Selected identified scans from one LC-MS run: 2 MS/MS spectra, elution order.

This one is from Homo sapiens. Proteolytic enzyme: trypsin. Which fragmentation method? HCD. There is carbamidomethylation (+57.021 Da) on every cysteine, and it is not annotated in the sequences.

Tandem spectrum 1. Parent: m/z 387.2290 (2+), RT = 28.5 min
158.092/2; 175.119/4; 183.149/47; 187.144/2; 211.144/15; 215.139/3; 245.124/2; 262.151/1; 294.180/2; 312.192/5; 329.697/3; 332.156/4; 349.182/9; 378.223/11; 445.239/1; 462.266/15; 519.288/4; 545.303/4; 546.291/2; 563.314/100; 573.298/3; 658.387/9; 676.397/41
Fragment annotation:
175.119 → y1
262.151 → y2
349.182 → y3
462.266 → y4
563.314 → y5
676.397 → y6
211.144 → b2
312.192 → b3
158.092 → y1-NH3
245.124 → y2-NH3
332.156 → y3-NH3
445.239 → y4-NH3
545.303 → y5-H2O
546.291 → y5-NH3
658.387 → y6-H2O
329.697 → y6-H2O++
294.180 → b3-H2O
183.149 → a2
378.223 → precursor-H2O++
187.144 → int LT-CO
215.139 → int LT
Best candidate: PLTLSSR (confidence 99%)

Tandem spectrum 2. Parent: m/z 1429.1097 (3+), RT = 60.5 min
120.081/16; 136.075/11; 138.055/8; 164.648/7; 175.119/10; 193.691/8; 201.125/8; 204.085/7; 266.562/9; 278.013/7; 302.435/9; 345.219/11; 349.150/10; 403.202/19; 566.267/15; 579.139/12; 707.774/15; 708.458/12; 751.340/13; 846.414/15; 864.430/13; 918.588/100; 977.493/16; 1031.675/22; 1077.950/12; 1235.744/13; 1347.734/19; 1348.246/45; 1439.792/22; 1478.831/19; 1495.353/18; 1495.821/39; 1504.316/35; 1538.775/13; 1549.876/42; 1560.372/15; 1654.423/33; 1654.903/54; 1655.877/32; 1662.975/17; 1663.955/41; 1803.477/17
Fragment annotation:
175.119 → y1
345.219 → y3
708.458 → y6
918.588 → y8
1031.675 → y9
1235.744 → y11
1478.831 → y13
1549.876 → y14
1662.975 → y15
1347.734 → y24++
1439.792 → y26++
1560.372 → y28++
1654.423 → y30++
1803.477 → y33++
864.430 → b8
846.414 → b8-H2O
201.125 → int IS
349.150 → int YGQ
403.202 → int ISMA
120.081 → imm F
136.075 → imm Y
1348.246 → y24++ isotope
Best candidate: LISMAYGQIGMIQALGGFFTYFVILAENGFLPIHLLGLR with an M+1 precursor (confidence 90%)